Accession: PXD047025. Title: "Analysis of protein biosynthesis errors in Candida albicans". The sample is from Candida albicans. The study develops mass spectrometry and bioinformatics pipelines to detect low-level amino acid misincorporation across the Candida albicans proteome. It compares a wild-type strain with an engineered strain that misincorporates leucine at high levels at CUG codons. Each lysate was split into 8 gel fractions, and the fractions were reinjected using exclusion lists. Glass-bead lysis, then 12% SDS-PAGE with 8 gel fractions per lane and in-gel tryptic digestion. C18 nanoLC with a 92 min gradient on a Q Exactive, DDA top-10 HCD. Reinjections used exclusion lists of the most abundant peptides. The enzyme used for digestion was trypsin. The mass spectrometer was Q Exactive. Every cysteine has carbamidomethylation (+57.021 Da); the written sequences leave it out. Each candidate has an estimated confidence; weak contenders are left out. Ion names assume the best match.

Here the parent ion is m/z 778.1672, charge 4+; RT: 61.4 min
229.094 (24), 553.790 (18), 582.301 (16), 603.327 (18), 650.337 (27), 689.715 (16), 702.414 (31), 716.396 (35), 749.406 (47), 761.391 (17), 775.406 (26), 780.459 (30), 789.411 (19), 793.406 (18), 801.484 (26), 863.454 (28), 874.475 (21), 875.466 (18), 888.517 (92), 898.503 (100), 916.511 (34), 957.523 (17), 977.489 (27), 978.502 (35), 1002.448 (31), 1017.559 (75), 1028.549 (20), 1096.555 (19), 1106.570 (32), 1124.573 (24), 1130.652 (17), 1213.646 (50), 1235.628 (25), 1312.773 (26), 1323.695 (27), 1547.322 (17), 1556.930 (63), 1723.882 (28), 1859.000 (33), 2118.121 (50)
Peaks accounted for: y6 (716.396), y8 (916.511), y9 (1017.559), y10 (1130.652), b5 (650.337), b6 (749.406), b8 (863.454), b9 (977.489), b10 (1124.573), b12 (1323.695), b16 (1723.882), y8-H2O (898.503), b7-NH3 (789.411), b10-H2O (1106.570), b10-H2O^2 (553.790), b11-NH3 (1235.628), int(GGN) (229.094)
Proposed peptides:
* ARQFFVGGNFKANGTKQQITSIIDNLNK (0.90)
Modified residues: none | Precursor mass error: -2.3 ppm | Matched intensity: 46% | Cleavages seen: 11 of 27 | Source protein: Triosephosphate isomerase (TPI1, Q9P940) | Residues: 2-29 | Species: Candida albicans | Order not shown by the fragments: A1-F5, K11-A12, N13-K16, S21-I22, I23-K28